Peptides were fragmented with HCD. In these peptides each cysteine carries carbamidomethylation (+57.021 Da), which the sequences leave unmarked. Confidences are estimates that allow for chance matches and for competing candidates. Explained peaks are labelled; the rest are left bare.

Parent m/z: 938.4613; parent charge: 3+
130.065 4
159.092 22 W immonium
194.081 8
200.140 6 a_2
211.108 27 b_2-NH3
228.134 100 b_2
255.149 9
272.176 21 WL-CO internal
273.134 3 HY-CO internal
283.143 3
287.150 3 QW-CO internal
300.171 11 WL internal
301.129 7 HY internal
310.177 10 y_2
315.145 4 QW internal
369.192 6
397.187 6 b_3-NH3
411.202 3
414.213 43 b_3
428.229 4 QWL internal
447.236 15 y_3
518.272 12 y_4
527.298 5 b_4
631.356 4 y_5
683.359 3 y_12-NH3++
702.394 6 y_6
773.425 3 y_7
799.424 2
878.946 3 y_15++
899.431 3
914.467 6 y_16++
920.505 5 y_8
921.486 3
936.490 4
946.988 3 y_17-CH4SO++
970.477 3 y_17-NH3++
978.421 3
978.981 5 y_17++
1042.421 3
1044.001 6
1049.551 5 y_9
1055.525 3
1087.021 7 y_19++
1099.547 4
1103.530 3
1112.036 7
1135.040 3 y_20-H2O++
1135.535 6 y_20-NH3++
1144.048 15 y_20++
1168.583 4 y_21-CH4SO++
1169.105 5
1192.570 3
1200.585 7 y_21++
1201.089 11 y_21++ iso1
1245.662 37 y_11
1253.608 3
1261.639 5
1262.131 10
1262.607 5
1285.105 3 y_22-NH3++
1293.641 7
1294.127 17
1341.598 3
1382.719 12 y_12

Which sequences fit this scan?
VQWLNSEEAM(+15.99)NLHPVEFAALAHYK
Estimated confidence: 99%
Alternative assignments: -

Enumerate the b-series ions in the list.
b2, b3 and b4.